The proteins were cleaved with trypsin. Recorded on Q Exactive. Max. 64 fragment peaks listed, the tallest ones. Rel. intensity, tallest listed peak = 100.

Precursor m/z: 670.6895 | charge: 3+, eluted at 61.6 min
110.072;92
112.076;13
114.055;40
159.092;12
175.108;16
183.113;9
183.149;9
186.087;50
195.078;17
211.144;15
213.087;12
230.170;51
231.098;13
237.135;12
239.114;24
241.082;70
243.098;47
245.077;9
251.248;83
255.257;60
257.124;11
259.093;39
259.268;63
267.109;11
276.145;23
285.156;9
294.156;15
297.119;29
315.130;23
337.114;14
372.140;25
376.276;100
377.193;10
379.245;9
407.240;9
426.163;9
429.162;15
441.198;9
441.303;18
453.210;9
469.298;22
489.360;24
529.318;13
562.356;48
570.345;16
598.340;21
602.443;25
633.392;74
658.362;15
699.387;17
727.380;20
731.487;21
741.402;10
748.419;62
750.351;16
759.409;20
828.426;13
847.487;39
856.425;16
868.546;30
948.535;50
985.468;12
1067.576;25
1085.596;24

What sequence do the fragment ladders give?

The precursor appears at m/z 670.6895 with charge 3+; its neutral mass is 2009.047 Da.

Beginning at water plus a proton (19.018), read the y ions from the C-terminus:
y1 376.276: +357.258 = K(+229.16)
y2 562.356: +186.080 = W
y3 633.392: +71.036 = A
y4 748.419: +115.027 = D
y5 847.487: +99.068 = V
y6 948.535: +101.048 = T
y7 1085.596: +137.061 = H
The whole peptide (MH+) lies 924.46 above the last y ion, matching an unread stretch

Starting from a proton (1.007), the b series reads from the N-terminus:
b1 114.055: +113.048 = A with the terminal +42.01
b2 243.098: +129.043 = E
b3 372.140: +129.042 = E
b4 429.162: +57.022 = G

Joining the ladders at b 429.162 and y 1085.596: 496.30 = an unread stretch

Putting the steps together: (+42.01)-AEEG<496.30>HTVDAWK(+229.16). This is not a full sequence.

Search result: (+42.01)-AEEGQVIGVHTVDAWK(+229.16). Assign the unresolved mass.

The gap of 496.30 is QVIGV, calculated 496.301.
Total: 2009.042 Da calculated, 2009.047 Da from the precursor.

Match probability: 0.99
Interpreted peaks: immonium H at 110.072, b1 at 114.055, immonium W at 159.092, tag ion at 230.170, b2 at 243.098, internal-GQV at 285.156, internal-GVH at 294.156, internal-EGQ-H2O at 297.119, internal-EGQ at 315.130, b3 at 372.140, y1 at 376.276, internal-IGVH at 407.240, b4 at 429.162, internal-HTVD at 453.210, y2 at 562.356, y3 at 633.392, y4 at 748.419, y5 at 847.487, y6 at 948.535, y7-H2O at 1067.576, y7 at 1085.596